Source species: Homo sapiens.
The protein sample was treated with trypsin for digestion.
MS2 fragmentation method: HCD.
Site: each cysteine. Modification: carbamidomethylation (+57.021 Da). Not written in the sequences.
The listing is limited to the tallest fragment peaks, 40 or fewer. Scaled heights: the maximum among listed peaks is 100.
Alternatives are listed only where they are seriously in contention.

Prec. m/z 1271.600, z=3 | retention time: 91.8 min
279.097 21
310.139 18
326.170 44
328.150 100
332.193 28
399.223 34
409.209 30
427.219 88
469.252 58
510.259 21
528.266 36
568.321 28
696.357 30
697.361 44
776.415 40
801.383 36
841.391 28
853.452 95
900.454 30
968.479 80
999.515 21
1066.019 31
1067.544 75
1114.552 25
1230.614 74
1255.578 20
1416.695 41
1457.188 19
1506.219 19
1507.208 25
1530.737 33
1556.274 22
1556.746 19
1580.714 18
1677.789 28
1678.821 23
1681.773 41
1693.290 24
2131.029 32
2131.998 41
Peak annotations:
y3 +NAK: 332.193
y4 +H: 469.252
y5 +V: 568.321
y6 +E: 697.361
y8 +GV: 853.452
y9 +D: 968.479
y10 +V: 1067.544
y11 +Y: 1230.614
y12 +W: 1416.695
b3 +TPE: 328.150
b4 +V: 427.219
b5 +T: 528.266
b3-H2O: 310.139
b4-H2O: 409.209
b5-H2O: 510.259
a4: 399.223
PEV internal: 326.170
Hits:
1. TPEVTCVVVDVSHEDPEVQFKWYVDGVEVHNAK picked at isotope +1 (medium, 70%)
2. TPEVTCVVVDVSHEDPEVQ[Deamidated]FKWYVDGVEVHNAK (very low, 20%)
Protein: Immunoglobulin heavy constant gamma 3 (IGHG3, P01860) | Position in protein: 186-218 | Species: Homo sapiens | Precursor neutral mass: 3811.778 Da (M+1 peak)